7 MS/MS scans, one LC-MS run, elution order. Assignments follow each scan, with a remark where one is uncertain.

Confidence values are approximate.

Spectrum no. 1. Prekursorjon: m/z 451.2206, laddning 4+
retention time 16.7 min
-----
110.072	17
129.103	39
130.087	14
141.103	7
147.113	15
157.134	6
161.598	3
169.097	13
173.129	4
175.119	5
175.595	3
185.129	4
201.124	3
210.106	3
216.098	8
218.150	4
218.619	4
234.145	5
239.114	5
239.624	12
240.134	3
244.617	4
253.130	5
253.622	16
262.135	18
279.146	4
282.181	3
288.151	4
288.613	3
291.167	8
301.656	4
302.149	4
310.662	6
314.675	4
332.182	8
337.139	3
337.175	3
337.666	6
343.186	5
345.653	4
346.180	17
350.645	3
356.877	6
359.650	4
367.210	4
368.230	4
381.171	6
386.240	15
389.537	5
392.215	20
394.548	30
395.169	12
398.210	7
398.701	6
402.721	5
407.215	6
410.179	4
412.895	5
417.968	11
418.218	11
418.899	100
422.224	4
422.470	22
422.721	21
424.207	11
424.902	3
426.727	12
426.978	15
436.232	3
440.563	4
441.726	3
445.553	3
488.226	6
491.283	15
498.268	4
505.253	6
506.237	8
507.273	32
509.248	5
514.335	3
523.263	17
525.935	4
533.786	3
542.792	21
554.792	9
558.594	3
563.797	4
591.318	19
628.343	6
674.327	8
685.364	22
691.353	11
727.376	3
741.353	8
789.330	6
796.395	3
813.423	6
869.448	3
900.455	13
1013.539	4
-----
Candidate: KTHS[Phospho]SPALSQGHVTGSK, more likely than not or KTHSS[Phospho]PALSQGHVTGSK, less likely
The fragments leave the site open.
Peak assignments (top candidate): imm H = 110.072 | y1-H2O = 129.103 | y1-NH3 = 130.087 | int(PA-CO) = 141.103 | y1 = 147.113 | int(AL-CO) = 157.134 | int(PA) = 169.097 | int(LS-CO) = 173.129 | b3-NH3++ = 175.595 | int(AL) = 185.129 | int(LS) = 201.124 | int(SQ) = 216.098 | b4-H3PO4++ = 218.619 | y2 = 234.145 | int(TH) = 239.114 | b5-H3PO4++ = 262.135 | int(PAL) = 282.181 | y3 = 291.167 | b6-H3PO4++ = 310.662 | y6++ = 314.675 | y7++ = 343.186 | b7-H3PO4++ = 346.180 | b6-H2O++ = 350.645 | b6++ = 359.650 | b3 = 367.210 | y4 = 392.215 | y12+++ = 394.548 | b7++ = 395.169 | y8-H2O++ = 398.210 | y8-NH3++ = 398.701 | b8-H3PO4++ = 402.721 | y8++ = 407.215 | int(SQGH) = 410.179 | parent-H3PO4++++ = 426.727 | parent-H3PO4++++ M+1 = 426.978 | b4-H3PO4 = 436.232 | y9-H2O++ = 441.726 | y5 = 491.283 | y10-H2O++ = 498.268 | y10++ = 507.273 | b5-H3PO4 = 523.263 | y11-H2O++ = 533.786 | y11++ = 542.792 | y16+++ = 558.594 | y12++ = 591.318 | y6 = 628.343 | y7 = 685.364 | b7-H3PO4 = 691.353 | b7 = 789.330 | y8-NH3 = 796.395 | y8 = 813.423 | y9 = 900.455 | y10 = 1013.539

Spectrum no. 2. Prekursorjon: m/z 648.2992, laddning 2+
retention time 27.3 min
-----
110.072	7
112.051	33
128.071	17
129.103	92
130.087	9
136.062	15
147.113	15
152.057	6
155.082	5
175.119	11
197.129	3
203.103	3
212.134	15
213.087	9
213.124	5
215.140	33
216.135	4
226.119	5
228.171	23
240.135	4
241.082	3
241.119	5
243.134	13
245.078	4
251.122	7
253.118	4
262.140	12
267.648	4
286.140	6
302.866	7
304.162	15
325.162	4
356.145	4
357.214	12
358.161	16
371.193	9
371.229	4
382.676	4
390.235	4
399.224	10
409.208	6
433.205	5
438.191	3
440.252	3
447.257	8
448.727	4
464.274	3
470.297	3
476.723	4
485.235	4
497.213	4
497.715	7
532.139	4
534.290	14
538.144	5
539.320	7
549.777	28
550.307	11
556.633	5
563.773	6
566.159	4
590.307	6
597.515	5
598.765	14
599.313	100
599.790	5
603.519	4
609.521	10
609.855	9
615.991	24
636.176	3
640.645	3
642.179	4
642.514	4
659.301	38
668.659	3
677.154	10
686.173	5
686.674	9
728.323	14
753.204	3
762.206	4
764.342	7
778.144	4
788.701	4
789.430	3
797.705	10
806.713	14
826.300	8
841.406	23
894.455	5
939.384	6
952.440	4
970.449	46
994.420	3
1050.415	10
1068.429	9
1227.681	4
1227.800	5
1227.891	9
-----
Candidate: VKELS[Phospho]PEEER, almost certain
Order not shown by the fragments: P6-E7
Peak assignments: y1 = 175.119 | b2 = 228.171 | y2 = 304.162 | int(PEE) = 356.145 | b3 = 357.214 | int(KEL) = 371.229 | y3 = 433.205 | b4 = 470.297 | b5-H3PO4 = 539.320 | y9-H3PO4++ = 549.777 | y9++ = 598.765 | parent-H3PO4++ = 599.313 | y5 = 659.301 | y6-H3PO4 = 728.323 | y6 = 826.300 | y7-H3PO4 = 841.406 | b8-H3PO4 = 894.455 | y7 = 939.384 | y8-H3PO4 = 970.449 | y8-H2O = 1050.415 | y8 = 1068.429

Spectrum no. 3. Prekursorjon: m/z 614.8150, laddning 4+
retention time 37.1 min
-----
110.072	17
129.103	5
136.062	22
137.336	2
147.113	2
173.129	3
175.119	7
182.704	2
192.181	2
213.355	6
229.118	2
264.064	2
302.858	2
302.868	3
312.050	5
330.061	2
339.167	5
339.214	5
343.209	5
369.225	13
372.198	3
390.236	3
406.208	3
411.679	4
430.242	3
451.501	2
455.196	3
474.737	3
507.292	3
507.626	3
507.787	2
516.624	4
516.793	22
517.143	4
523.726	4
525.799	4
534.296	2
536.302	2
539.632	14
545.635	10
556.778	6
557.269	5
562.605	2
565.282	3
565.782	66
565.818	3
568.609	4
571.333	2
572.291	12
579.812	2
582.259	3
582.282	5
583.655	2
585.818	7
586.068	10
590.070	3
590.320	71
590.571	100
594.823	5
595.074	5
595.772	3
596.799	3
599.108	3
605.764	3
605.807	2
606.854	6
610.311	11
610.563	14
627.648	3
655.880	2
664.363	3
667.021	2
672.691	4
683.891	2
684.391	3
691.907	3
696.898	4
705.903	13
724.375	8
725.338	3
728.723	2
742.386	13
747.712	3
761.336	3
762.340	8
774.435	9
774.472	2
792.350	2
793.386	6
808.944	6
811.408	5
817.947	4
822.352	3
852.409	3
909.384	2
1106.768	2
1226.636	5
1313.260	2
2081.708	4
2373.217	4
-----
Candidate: AQGIRPRPPPAAPTHS[Phospho]PSQSPAR, about even or AQGIRPRPPPAAPTHSPS[Phospho]QSPAR, less likely or AQGIRPRPPPAAPTHSPSQS[Phospho]PAR, less likely
The fragments leave the site open.
Peak assignments (top candidate): imm H = 110.072 | y1 = 175.119 | y3 = 343.209 | b7++ = 390.236 | y8-H3PO4++ = 406.208 | y4 = 430.242 | y8++ = 455.196 | y9-H3PO4++ = 474.737 | b15+++ = 516.624 | y9++ = 523.726 | b11++ = 571.333 | b16+++ = 572.291 | parent-H3PO4++++ = 590.320 | parent-H3PO4++++ M+1 = 590.571 | b12++ = 606.854 | parent-H2O++++ = 610.311 | parent-NH3++++ = 610.563 | b14-H2O++ = 696.898 | b14++ = 705.903 | y7-H2O = 724.375 | y7 = 742.386 | b15++ = 774.435 | b16-H3PO4++ = 808.944 | y8-H3PO4 = 811.408 | y8 = 909.384

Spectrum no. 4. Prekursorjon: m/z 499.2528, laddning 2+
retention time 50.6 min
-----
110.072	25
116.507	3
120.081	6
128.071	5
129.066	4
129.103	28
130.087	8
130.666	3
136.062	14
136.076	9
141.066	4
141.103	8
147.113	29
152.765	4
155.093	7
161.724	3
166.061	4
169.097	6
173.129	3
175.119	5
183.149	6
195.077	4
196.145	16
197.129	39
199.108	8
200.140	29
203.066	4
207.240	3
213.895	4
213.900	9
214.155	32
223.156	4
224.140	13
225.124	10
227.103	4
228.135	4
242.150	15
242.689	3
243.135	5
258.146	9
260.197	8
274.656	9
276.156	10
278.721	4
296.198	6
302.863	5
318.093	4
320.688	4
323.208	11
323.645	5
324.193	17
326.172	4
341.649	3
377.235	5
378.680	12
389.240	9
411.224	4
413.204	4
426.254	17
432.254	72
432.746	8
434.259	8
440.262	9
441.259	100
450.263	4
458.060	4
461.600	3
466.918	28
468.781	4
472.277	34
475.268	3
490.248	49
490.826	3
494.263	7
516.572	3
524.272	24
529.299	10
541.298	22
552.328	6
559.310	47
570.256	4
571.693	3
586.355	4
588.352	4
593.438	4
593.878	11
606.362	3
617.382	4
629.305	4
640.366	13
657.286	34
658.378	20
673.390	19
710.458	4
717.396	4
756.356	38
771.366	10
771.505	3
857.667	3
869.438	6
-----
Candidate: QLVST[Phospho]LEK, almost certain
Order not shown by the fragments: none
Peak assignments: y1-H2O = 129.103 | y1-NH3 = 130.087 | y1 = 147.113 | a2 = 214.155 | b2-H2O = 224.140 | b2-NH3 = 225.124 | b2 = 242.150 | y2-H2O = 258.146 | y2 = 276.156 | b3-H2O = 323.208 | b3-NH3 = 324.193 | y6++ = 378.680 | y3 = 389.240 | b4-NH3 = 411.224 | parent-H3PO4++ = 450.263 | y4-H3PO4 = 472.277 | parent-H2O++ = 490.248 | y5-H3PO4 = 559.310 | y4 = 570.256 | y5 = 657.286 | y6-H3PO4 = 658.378 | y6 = 756.356 | y7 = 869.438

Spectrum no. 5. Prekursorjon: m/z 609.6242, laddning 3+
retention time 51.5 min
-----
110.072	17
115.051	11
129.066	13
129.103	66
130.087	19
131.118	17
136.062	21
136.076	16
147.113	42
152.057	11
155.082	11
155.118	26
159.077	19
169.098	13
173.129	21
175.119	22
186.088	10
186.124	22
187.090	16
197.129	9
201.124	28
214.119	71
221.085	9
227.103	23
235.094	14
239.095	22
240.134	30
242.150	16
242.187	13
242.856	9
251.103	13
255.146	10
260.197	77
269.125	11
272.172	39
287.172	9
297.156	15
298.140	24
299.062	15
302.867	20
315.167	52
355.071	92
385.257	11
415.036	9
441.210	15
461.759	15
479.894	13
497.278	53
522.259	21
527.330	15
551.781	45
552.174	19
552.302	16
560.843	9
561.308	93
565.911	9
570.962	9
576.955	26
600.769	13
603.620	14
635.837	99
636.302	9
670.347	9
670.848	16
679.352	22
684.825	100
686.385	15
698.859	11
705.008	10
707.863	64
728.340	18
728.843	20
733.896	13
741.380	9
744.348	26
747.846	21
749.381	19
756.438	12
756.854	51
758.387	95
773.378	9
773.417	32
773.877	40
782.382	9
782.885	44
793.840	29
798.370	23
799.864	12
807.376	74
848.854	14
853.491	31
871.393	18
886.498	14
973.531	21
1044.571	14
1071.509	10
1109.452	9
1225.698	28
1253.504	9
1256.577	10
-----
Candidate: GGVTGSPEASISGS[Phospho]KGDLK, more likely than not or GGVTGSPEASIS[Phospho]GSKGDLK, less likely
The fragments leave the site open.
Peak assignments (top candidate): b2 = 115.051 | y1-H2O = 129.103 | y1-NH3 = 130.087 | y1 = 147.113 | int(TG) = 159.077 | int(VT-CO) = 173.129 | a3 = 186.124 | int(VT) = 201.124 | b3 = 214.119 | int(PE) = 227.103 | y2-H2O = 242.187 | y2 = 260.197 | a4 = 287.172 | b4-H2O = 297.156 | int(PEA) = 298.140 | b4 = 315.167 | b6-H2O = 441.210 | parent-H2O+++ = 603.620 | y13-H3PO4++ = 635.837 | y12++ = 636.302 | y14-H3PO4++ = 679.352 | y13++ = 684.825 | y7-H3PO4 = 686.385 | y15-H3PO4++ = 707.863 | y14++ = 728.340 | y14++ M+1 = 728.843 | y15-H2O++ = 747.846 | y15++ = 756.854 | y16-H3PO4++ = 758.387 | y8-H3PO4 = 773.417 | y16-H2O++ = 798.370 | y16++ = 807.376 | y8 = 871.393 | y9-H3PO4 = 886.498 | y10-H3PO4 = 973.531 | y11-H3PO4 = 1044.571 | y10 = 1071.509

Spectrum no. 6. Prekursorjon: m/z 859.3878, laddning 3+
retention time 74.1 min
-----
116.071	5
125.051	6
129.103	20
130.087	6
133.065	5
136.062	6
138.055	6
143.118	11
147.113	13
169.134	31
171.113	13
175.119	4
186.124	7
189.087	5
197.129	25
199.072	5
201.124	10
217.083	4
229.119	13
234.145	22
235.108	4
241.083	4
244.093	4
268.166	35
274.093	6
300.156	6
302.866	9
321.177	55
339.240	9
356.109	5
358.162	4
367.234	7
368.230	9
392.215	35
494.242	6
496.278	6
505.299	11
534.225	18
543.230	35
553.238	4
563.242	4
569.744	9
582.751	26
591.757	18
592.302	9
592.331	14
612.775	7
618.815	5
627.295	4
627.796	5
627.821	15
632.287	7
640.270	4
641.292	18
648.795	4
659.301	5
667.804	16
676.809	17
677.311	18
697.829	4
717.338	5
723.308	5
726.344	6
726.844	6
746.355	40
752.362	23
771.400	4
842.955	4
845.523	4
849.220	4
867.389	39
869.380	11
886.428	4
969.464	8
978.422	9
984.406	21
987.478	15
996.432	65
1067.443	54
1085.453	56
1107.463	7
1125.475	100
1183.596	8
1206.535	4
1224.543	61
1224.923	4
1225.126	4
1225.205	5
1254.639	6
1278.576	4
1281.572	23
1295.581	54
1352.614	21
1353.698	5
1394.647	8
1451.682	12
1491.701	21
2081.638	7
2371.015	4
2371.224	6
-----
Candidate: KGS[Phospho]ISSTQDTPVAVEEDC[Carbamidomethyl]SLASSK, more likely than not or KGSIS[Phospho]STQDTPVAVEEDC[Carbamidomethyl]SLASSK, less likely
The fragments leave the site open.
Peak assignments (top candidate): y1-H2O = 129.103 | y1-NH3 = 130.087 | int(VA-CO) = 143.118 | y1 = 147.113 | int(PV-CO) = 169.134 | int(VA) = 171.113 | b2 = 186.124 | int(ST) = 189.087 | int(PV) = 197.129 | int(DT-H2O) = 199.072 | int(IS) = 201.124 | int(DT) = 217.083 | int(VE) = 229.119 | y2 = 234.145 | int(QD) = 244.093 | int(PVA) = 268.166 | int(AVE) = 300.156 | y3 = 321.177 | int(VEE) = 358.162 | int(PVAV) = 367.234 | b4-H3PO4 = 368.230 | y4 = 392.215 | b10-H3PO4++ = 494.242 | int(PVAVE) = 496.278 | y5 = 505.299 | b10-H2O++ = 534.225 | b10++ = 543.230 | b5 = 553.238 | y10++ = 563.242 | b11-H2O++ = 582.751 | b11++ = 591.757 | b12-H3PO4++ = 592.302 | y6 = 592.331 | y11++ = 612.775 | b13-H3PO4++ = 627.821 | b12-H2O++ = 632.287 | b6 = 640.270 | b12++ = 641.292 | b13-H2O++ = 667.804 | b13++ = 676.809 | b13++ M+1 = 677.311 | y13++ = 697.829 | b14-H2O++ = 717.338 | b7-H2O = 723.308 | b14++ = 726.344 | b14++ M+1 = 726.844 | y14++ = 746.355 | y7 = 752.362 | b8-H3PO4 = 771.400 | y8 = 867.389 | b8 = 869.380 | b9-H3PO4 = 886.428 | y9-H2O = 978.422 | b9 = 984.406 | b10-H3PO4 = 987.478 | y9 = 996.432 | b10-H2O = 1067.443 | b10 = 1085.453 | y10-H2O = 1107.463 | y10 = 1125.475 | b12-H3PO4 = 1183.596 | y11-H2O = 1206.535 | y11 = 1224.543 | b13-H3PO4 = 1254.639 | b12 = 1281.572 | y12 = 1295.581 | b13 = 1352.614 | b14-H3PO4 = 1353.698 | y13 = 1394.647 | b14 = 1451.682 | y14 = 1491.701

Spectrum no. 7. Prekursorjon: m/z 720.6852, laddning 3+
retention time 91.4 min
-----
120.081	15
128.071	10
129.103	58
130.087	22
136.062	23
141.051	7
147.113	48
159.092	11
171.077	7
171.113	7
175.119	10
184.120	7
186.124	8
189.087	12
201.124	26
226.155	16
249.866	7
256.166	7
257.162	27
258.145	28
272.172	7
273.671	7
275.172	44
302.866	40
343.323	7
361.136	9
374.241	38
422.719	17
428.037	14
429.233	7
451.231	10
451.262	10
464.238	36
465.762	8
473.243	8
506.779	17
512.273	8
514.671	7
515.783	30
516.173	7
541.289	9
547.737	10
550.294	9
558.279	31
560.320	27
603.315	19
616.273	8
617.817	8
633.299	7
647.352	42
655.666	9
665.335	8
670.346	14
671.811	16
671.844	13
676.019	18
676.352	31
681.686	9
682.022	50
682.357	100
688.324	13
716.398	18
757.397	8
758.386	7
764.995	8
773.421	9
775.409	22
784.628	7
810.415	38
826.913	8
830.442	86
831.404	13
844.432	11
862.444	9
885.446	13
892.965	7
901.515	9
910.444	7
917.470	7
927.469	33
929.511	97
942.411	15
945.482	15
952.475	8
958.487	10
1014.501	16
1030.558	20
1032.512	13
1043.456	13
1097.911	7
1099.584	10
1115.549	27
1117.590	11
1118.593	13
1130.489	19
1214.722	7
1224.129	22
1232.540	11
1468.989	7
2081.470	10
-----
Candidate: KPTEFIGGVTSTS[Phospho]QSWVQK, highly likely
Order not shown by the fragments: K1-P2, T3-F5
Peak assignments: imm F = 120.081 | y1-H2O = 129.103 | y1-NH3 = 130.087 | y1 = 147.113 | imm W = 159.092 | int(TS-H2O) = 171.077 | int(IG) = 171.113 | int(TS) = 189.087 | int(VT) = 201.124 | b2 = 226.155 | y2-H2O = 257.162 | y2-NH3 = 258.145 | y2 = 275.172 | y3 = 374.241 | y7-H3PO4++ = 422.719 | y8-H3PO4++ = 473.243 | b10-H2O++ = 506.779 | b10++ = 515.783 | b11-H2O++ = 550.294 | y4 = 560.320 | b5 = 603.315 | y10++ = 616.273 | y5 = 647.352 | b6 = 716.398 | y6-H2O = 757.397 | y6-NH3 = 758.386 | b7 = 773.421 | y6 = 775.409 | b8 = 830.442 | y7-H3PO4 = 844.432 | a9 = 901.515 | b9 = 929.511 | y7 = 942.411 | y8-H3PO4 = 945.482 | b18-H3PO4++ = 958.487 | b10 = 1030.558 | y9-H3PO4 = 1032.512 | y8 = 1043.456 | b11-H2O = 1099.584 | b11 = 1117.590 | b11 M+1 = 1118.593 | y9 = 1130.489

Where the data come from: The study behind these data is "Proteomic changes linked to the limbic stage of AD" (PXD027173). Organism: Homo sapiens. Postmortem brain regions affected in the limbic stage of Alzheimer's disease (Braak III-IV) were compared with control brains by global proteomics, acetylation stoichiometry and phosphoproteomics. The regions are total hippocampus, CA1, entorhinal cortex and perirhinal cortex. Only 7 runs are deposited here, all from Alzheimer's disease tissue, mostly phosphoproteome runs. The proteins underwent trypsin digestion. MS2 spectra: HCD, acquired on Q Exactive HF.